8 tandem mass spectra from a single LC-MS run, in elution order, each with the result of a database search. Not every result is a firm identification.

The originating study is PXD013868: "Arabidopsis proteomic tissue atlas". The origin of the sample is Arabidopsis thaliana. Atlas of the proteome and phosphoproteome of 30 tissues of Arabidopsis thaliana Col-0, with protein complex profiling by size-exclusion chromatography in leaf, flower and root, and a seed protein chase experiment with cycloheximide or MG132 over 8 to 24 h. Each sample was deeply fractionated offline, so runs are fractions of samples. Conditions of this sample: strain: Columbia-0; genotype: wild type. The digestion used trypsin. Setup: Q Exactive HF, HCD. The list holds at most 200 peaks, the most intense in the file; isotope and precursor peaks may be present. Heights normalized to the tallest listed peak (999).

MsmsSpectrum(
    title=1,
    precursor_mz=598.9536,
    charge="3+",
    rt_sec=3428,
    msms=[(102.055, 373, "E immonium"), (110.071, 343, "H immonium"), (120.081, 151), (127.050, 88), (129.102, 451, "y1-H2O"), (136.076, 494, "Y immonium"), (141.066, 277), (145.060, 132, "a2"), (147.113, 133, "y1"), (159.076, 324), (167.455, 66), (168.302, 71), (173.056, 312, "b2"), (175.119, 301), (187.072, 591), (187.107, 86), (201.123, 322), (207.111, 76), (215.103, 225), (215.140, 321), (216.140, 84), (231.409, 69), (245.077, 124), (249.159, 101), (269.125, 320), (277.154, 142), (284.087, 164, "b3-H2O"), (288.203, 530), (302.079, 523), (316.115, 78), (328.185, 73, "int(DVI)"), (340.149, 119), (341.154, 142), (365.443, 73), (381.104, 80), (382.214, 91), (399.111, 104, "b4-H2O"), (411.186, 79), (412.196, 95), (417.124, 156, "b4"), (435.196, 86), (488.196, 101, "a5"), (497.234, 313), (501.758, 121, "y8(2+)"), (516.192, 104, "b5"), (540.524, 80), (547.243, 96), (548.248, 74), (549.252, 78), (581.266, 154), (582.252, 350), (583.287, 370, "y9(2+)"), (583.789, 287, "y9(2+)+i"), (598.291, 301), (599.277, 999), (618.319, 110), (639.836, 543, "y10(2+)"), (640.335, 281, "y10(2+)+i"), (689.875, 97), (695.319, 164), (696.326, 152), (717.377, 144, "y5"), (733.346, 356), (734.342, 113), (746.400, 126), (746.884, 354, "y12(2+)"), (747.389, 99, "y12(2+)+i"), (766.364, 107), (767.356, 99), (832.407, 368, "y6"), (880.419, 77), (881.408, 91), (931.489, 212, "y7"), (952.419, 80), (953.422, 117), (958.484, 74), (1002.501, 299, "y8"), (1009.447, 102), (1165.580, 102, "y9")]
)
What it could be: {"DGEDVIYAVDYNHRK at M+1": "99%"}
Calculated mass: 1792.8380 Da
Explained intensity: 38%
Neutral mass: 1793.839 Da (M+1 peak)
Order not fixed by the main ion series: D1-G2, Y11-R14

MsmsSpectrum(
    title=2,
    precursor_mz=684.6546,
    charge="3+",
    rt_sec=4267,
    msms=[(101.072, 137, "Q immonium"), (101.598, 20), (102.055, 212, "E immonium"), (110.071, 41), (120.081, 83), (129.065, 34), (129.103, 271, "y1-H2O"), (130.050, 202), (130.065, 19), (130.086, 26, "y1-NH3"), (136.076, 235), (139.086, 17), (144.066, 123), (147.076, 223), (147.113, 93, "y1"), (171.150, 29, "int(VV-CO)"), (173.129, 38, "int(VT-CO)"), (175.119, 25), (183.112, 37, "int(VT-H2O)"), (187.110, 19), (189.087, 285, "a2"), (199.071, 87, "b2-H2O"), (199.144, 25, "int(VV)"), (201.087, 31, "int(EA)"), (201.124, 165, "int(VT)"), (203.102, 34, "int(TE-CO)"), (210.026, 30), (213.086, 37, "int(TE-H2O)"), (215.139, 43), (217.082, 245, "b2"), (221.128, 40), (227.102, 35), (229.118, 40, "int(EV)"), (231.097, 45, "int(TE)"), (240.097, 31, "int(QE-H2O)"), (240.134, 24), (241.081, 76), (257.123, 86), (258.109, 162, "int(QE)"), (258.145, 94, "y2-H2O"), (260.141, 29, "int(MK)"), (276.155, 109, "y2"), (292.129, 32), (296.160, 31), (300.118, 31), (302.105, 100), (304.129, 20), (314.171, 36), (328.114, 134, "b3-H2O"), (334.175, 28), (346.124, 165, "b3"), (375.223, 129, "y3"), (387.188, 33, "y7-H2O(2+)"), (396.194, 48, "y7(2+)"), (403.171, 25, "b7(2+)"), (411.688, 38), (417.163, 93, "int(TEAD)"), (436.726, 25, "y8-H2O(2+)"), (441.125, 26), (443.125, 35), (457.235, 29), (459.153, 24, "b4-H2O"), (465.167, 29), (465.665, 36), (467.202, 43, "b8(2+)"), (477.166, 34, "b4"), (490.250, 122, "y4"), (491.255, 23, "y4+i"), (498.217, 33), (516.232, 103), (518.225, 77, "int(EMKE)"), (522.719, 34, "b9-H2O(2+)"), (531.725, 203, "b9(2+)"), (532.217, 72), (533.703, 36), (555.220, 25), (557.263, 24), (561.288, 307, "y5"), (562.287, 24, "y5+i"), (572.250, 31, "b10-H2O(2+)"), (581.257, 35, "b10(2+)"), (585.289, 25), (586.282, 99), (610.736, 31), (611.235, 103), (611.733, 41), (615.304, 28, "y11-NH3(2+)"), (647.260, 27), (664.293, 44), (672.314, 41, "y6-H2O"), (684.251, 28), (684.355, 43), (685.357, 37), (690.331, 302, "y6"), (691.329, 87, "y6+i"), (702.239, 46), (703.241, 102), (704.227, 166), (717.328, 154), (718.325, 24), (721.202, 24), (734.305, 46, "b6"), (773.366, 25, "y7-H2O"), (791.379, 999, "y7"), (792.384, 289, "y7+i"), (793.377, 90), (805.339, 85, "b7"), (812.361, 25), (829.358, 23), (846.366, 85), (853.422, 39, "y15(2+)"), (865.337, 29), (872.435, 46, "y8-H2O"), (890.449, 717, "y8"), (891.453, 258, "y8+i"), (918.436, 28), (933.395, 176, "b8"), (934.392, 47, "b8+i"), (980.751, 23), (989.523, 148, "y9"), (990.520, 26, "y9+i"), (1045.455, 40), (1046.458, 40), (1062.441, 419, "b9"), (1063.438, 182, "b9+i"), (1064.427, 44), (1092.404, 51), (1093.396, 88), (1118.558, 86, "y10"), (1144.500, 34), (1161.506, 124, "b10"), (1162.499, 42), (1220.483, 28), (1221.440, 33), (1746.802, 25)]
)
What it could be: {"DTEMKEAQEVVTEADVEK at M+1": "99%"}
Calculated mass: 2049.9412 Da
Explained intensity: 68%
Neutral mass: 2050.942 Da (M+1 peak)
Order not fixed by the main ion series: D1-T2, K5-E6

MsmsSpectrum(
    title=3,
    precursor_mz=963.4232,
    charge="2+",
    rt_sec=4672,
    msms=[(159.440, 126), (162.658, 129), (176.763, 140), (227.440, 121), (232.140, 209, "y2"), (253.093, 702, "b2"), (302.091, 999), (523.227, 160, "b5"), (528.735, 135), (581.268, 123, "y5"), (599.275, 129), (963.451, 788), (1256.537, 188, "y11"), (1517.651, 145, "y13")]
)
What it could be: {"DHGVNFFDNAEVYAN(deam)GR": "85%"}
Calculated mass: 1924.8340 Da
Precursor error: -1.1 ppm
Explained intensity: 37%
Neutral mass: 1924.832 Da
Order not fixed by the main ion series: D1-H2, G3-V4, F7-V12, Y13-N15, G16-R17

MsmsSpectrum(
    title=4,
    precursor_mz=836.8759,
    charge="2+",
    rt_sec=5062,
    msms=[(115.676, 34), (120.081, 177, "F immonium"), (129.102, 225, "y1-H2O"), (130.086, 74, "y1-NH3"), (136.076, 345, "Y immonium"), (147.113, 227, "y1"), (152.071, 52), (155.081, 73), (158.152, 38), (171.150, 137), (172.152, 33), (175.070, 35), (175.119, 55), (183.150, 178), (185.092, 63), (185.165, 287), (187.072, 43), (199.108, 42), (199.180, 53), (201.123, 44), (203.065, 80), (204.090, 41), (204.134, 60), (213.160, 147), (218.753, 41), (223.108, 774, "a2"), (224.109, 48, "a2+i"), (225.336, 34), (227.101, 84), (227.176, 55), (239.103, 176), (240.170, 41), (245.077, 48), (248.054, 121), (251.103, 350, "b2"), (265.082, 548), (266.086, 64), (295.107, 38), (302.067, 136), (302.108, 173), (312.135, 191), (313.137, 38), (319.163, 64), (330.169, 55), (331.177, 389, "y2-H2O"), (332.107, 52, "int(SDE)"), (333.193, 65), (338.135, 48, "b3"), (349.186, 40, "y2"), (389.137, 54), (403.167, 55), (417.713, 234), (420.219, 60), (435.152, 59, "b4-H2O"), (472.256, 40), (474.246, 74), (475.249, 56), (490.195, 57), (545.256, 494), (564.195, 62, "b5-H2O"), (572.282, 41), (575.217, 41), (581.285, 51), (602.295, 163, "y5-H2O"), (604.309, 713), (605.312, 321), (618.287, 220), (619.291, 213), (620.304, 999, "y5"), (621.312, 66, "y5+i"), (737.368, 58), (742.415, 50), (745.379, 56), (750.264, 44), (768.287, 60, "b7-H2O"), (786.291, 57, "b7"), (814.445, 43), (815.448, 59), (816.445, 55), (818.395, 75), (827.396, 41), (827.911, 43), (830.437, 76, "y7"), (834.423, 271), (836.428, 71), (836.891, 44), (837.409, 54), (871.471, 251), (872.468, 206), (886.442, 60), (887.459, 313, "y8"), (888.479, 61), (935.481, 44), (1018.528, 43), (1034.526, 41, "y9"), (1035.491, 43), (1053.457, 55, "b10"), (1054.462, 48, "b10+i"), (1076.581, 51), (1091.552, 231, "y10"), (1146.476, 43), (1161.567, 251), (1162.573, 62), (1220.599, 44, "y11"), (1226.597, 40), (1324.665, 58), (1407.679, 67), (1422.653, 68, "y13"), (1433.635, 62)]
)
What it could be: {"SYSDEGFGPIPSSW(ox)K": "70%", "SYSDEGFGPIP(ox)SSWK": "5%"}
Neutral mass: 1671.737 Da

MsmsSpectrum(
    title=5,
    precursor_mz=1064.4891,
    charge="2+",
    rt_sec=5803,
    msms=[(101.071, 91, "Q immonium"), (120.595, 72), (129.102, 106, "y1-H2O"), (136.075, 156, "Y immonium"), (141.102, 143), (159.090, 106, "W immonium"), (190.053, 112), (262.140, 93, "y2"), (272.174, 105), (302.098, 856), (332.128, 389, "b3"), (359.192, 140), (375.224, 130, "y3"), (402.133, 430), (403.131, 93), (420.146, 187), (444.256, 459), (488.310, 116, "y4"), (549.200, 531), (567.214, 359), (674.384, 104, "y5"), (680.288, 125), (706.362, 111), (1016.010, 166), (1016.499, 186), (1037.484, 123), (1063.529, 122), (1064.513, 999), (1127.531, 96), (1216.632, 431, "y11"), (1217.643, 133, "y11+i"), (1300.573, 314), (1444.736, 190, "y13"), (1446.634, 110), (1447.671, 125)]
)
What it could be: {"MAEMGYEVAQSNAAWILDK at M+1": "90%"}
Calculated mass: 2125.9813 Da
Explained intensity: 26%
Neutral mass: 2126.964 Da (M+1 peak)
Order not fixed by the main ion series: M1-E3, M4-Y6, E7-V8, A9-A14, D18-K19

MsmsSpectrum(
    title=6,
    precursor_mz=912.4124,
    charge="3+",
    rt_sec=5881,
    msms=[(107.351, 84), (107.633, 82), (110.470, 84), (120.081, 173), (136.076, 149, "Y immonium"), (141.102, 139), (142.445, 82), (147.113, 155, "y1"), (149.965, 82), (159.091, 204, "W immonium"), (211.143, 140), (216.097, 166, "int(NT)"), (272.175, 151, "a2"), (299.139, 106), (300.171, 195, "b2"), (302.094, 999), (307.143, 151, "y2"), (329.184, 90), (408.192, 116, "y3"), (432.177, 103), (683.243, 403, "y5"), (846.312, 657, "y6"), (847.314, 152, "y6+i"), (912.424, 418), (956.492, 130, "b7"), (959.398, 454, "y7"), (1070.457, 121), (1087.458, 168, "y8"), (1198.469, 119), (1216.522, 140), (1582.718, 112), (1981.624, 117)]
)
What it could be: {"LWDNKWLSENTMQQLYC(cam)DTC(cam)K at M+2": "90%"}
Calculated mass: 2732.2033 Da
Explained intensity: 50%
Neutral mass: 2734.215 Da (M+2 peak)
Order not fixed by the main ion series: L1-W2, D3-L7, S8-Q13, C17-D18

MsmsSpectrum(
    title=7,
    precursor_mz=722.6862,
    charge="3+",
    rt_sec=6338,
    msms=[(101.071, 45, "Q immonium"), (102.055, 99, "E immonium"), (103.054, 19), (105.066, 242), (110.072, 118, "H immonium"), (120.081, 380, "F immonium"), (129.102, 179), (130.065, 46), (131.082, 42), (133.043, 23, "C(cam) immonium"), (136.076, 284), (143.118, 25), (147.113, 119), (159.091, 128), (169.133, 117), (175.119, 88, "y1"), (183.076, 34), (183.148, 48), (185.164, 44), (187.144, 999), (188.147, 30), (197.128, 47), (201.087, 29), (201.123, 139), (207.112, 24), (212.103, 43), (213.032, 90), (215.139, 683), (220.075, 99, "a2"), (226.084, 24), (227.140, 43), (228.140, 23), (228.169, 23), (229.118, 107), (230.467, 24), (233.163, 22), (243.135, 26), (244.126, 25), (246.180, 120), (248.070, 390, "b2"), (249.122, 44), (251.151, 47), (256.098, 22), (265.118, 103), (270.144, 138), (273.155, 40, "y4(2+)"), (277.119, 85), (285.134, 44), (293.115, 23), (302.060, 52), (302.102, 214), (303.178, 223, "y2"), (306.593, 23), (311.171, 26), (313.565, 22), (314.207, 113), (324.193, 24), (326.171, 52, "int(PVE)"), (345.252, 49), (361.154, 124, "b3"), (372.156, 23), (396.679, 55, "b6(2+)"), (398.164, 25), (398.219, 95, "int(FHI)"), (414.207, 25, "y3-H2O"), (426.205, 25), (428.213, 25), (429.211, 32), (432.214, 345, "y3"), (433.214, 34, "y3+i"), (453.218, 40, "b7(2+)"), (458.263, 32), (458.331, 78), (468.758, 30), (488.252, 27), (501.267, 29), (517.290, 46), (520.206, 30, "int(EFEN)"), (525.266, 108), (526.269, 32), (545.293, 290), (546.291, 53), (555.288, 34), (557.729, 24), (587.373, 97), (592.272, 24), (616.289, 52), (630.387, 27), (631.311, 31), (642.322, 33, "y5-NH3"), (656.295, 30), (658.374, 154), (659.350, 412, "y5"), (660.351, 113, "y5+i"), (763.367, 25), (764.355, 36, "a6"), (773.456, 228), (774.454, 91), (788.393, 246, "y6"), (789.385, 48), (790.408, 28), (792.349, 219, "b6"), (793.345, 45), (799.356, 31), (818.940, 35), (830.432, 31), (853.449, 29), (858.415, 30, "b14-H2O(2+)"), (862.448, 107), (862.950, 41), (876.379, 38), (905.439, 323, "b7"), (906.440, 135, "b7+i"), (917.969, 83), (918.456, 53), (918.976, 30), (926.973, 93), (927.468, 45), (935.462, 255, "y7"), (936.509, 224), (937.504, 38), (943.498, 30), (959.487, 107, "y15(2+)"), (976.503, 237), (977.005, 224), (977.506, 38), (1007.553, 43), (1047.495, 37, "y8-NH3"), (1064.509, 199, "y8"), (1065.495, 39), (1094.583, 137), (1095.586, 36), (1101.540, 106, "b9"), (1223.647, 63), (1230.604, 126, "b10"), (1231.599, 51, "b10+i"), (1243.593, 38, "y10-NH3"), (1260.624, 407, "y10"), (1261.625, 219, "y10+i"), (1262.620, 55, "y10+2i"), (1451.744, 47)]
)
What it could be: {"SC(cam)LFFHIPVEFENIEQR at M+1": "99%"}
Calculated mass: 2164.0412 Da
Explained intensity: 39%
Neutral mass: 2165.037 Da (M+1 peak)
Order not fixed by the main ion series: S1-C2, F4-H6, P8-V9

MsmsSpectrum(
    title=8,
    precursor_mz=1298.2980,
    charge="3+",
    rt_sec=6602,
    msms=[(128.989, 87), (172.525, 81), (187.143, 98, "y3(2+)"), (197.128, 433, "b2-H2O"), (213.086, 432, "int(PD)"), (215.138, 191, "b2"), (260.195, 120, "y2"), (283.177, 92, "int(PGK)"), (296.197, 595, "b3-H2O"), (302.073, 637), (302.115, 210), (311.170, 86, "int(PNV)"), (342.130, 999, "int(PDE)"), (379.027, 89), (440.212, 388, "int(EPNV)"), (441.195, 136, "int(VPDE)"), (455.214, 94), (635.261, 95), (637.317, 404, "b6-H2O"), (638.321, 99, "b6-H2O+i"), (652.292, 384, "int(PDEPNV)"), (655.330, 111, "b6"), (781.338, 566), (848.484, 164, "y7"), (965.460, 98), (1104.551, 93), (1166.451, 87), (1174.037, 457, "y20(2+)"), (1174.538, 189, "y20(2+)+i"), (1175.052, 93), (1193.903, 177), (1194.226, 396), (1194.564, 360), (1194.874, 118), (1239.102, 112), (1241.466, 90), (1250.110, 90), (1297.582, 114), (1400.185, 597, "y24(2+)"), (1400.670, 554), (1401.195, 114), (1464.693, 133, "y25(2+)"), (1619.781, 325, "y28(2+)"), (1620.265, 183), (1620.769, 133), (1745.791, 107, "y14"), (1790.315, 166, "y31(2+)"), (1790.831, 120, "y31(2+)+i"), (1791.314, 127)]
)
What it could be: {"LTVPDEPNVEPLIEPGKFGDYQC(cam)NNAM(ox)GLW(diox)SLIK": "35%"}
Neutral mass: 3891.872 Da